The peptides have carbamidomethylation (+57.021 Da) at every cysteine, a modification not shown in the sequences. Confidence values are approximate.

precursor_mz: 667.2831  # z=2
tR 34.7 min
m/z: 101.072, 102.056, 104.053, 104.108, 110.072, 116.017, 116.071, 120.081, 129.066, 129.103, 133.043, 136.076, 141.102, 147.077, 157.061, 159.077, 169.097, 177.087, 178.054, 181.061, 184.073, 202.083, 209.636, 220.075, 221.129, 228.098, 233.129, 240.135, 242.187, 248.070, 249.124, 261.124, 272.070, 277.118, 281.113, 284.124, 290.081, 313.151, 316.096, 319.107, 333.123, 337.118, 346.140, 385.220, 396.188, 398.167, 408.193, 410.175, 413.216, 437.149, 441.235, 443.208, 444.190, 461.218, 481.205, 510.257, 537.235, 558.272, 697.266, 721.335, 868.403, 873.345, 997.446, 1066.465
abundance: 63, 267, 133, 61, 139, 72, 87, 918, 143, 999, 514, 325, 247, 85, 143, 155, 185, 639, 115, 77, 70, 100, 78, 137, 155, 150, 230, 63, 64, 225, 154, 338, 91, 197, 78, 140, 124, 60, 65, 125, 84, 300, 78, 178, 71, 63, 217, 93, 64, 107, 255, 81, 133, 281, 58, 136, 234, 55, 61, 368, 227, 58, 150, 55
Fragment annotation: 177.087 (y2 +SA); 337.118 (y3 +C); 873.345 (y7); 461.218 (b4); 558.272 (b5 +P); 721.335 (b6 +Y); 868.403 (b7 +F); 997.446 (b8 +E); 159.077 (y2-H2O); 319.107 (y3-H2O); 313.151 (b3-NH3); 443.208 (b4-H2O); 444.190 (b4-NH3); 333.123 (internal-SNM); 408.193 (internal-PYF); 437.149 (internal-FEC); 537.235 (internal-PYFE); 697.266 (internal-PYFEC); 102.056 (E immonium); 104.053 (M immonium); 120.081 (F immonium); 133.043 (C(cam) immonium); 136.076 (Y immonium)
Putative IDs:
- KSNMPYFECSA: 0.99
Molecular formula: C57H84N14O19S2
Monoisotopic mass: 1332.5479 Da
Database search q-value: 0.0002
Neutral mass: 1332.552 Da

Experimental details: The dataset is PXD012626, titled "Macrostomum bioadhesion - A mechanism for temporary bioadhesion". The sample originates from Macrostomum lignano. Proteolysis was carried out with Lys-N. The fragmentation method was HCD, and the measurements were made on Q Exactive.